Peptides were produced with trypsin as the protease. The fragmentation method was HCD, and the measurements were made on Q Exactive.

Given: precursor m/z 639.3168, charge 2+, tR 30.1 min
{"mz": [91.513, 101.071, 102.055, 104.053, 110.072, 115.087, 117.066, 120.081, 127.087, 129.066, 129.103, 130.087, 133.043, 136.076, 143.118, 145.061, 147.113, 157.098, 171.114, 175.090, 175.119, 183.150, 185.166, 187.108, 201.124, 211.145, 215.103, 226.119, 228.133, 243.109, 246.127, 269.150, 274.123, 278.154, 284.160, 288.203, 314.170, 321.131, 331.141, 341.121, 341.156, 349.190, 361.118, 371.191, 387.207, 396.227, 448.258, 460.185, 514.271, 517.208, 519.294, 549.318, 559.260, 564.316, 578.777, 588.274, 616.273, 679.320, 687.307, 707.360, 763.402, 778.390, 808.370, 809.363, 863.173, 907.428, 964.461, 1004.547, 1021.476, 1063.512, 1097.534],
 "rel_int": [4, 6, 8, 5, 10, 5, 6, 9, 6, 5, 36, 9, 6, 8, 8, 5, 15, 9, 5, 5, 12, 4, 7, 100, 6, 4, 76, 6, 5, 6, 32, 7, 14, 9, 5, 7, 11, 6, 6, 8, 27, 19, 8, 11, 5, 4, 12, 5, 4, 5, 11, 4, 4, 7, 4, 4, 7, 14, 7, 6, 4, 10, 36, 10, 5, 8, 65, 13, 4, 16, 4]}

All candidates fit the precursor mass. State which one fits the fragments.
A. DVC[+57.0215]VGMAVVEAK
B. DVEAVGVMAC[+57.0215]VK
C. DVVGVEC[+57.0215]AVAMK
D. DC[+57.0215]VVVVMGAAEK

C fits best. b and y ions that find a matching peak: 3 for A, 4 for B, 13 for C and 1 for D.

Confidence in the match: 0.99
Identified fragments:
102.06  Imm-E
104.05  Imm-M
129.10  y1-H2O
130.09  y1-NH3
133.04  Imm-C(cam)
143.12  internal-AV-CO
147.11  y1
157.10  internal-VG
171.11  internal-AV
187.11  a2
215.10  b2
278.15  y2
314.17  b3
331.14  internal-C[+57.0215]AV
349.19  y3
361.12  internal-EC[+57.0215]A
371.19  b4
448.26  y4
460.19  internal-VEC[+57.0215]A
519.29  y5
679.32  y6
808.37  y7
907.43  y8
964.46  y9
1063.51  y10